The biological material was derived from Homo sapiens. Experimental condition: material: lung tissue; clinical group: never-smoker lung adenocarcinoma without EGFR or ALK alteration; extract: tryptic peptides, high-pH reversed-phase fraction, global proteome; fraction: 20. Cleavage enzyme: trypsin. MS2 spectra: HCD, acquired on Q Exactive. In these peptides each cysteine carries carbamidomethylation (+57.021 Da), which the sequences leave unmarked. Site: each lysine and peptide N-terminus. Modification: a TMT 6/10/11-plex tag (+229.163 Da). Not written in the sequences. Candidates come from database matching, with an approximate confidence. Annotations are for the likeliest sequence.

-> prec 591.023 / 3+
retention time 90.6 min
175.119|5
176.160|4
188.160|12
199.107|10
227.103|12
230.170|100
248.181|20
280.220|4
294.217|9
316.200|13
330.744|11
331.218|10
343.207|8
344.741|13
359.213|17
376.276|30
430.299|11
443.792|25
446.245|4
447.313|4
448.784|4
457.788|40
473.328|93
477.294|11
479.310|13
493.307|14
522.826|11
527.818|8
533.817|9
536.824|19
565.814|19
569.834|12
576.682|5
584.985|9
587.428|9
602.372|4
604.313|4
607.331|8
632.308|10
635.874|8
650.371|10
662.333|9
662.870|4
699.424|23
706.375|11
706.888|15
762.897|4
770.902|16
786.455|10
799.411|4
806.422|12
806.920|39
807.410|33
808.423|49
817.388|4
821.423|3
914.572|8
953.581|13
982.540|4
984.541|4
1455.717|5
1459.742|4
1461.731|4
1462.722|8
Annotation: 230.170: intact tag, 294.217: b(1)²⁺, 344.741: b(2)²⁺, 376.276: y(1), 448.784: b(4)-H2O²⁺, 457.788: b(4)²⁺, 473.328: y(2), 493.307: b(5)²⁺, 527.818: b(6)-H2O²⁺, 536.824: b(6)²⁺, 587.428: b(1), 602.372: y(3), 699.424: y(4), 786.455: y(5), 914.572: b(4)
Shortlist:
1. KTPEASPEPK	firm
Modified residues: only the fixed ones
Calculated monoisotopic mass: 1770.0496 Da
Matched intensity: 41%
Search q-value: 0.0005
Measured neutral mass: 1770.047 Da